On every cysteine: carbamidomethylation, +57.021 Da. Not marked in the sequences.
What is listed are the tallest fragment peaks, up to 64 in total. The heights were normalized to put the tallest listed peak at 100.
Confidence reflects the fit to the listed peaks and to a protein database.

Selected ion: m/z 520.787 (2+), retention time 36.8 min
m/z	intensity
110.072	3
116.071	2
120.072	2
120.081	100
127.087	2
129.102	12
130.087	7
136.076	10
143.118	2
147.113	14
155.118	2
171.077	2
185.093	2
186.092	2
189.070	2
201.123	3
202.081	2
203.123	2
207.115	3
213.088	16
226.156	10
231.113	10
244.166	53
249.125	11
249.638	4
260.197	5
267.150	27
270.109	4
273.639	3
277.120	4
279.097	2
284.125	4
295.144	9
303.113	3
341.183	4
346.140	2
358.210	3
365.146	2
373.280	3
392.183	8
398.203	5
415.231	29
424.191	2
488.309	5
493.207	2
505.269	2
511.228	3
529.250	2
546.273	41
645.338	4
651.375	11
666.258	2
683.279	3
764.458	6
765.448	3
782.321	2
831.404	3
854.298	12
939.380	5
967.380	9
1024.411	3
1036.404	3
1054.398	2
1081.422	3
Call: EFLYDLIK
Probability: 95%
Modifications: none; Chemical formula: C51H77N9O14; Intensity explained: 38%; Cleavages seen: 6 of 7; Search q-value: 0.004; Precursor neutral mass: 1039.559 Da; Order taken from the database: E1-F2
Peaks accounted for:
imm F: 120.08
y1: 147.11
y1-H2O: 129.10
y5: 651.38
a2: 249.13
imm Y: 136.08
internal LYD: 392.18
y1-NH3: 130.09
y6: 764.46
y4: 488.31
y2: 260.20
b2: 277.12
y3: 373.28
internal LYDL: 505.27

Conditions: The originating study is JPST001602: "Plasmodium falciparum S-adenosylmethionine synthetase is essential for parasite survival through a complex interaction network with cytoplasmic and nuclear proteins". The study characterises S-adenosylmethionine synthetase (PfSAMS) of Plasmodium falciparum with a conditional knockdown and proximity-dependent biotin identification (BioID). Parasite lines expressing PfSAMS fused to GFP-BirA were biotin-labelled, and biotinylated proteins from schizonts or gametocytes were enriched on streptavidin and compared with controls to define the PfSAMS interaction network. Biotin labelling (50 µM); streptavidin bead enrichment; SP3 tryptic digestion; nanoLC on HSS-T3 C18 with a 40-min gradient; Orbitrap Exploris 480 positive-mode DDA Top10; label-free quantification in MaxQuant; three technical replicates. Digest: trypsin. The peptide ions were fragmented by HCD.